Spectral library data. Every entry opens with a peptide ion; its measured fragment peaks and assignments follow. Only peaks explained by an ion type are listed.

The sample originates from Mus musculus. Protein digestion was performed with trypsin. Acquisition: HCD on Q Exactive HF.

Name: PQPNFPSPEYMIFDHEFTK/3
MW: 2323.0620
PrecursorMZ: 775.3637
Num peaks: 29
102.0555 8 immonium E
104.0533 14 immonium M
110.0716 18 immonium H
120.0811 26 immonium F
129.1025 17 y1-H2O
130.0864 11 y1-NH3
136.0758 49 immonium Y
147.1129 21 y1
198.1239 35 a2
212.1030 73 internal PN
226.1187 100 b2
359.1715 45 internal PNF
390.1666 8 internal PEY
395.2293 9 y3
411.1906 7 internal PSPE
584.2842 17 b5
661.3312 22 y5
769.3592 12 p-H2O^3
778.8592 27 y12^2
870.9016 28 y14^2
923.4279 38 y7
944.4372 18 y15^2
994.4645 13 b9
1036.5115 25 y8
1049.9807 22 y17^2
1167.5559 16 y9
1330.6063 15 y10
1556.7072 15 y12
1740.7916 18 y14
Posterior probability: 0.99

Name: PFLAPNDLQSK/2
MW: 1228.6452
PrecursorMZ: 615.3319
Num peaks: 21
101.0716 7 immonium Q
120.0811 24 immonium F
129.1024 24 y1-H2O
130.0864 13 y1-NH3
147.1128 19 y1
217.1337 89 a2
234.1448 11 y2
245.1285 90 b2
261.1589 10 internal FL
327.1296 11 internal PND
358.2126 45 b3
362.2039 8 y3
401.2086 6 y7^2
429.2495 13 b4
440.2111 6 internal PNDL
475.2867 9 y4
568.2712 10 internal PNDLQ
801.4108 100 y7
872.4476 47 y8
985.5339 38 y9
1132.6014 15 y10
Posterior probability: 0.99

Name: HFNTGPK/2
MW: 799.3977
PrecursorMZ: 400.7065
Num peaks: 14
110.0717 100 immonium H
120.0802 3 immonium F
129.1024 35 y1-H2O
130.0863 21 y1-NH3
147.1127 19 y1
226.1560 6 y2-H2O
244.1660 13 y2
257.1395 13 a2
285.1345 11 b2
301.1869 3 y3
516.2766 10 y5
539.2356 3 b5-H2O
557.2470 11 b5
663.3480 32 y6
Posterior probability: 0.98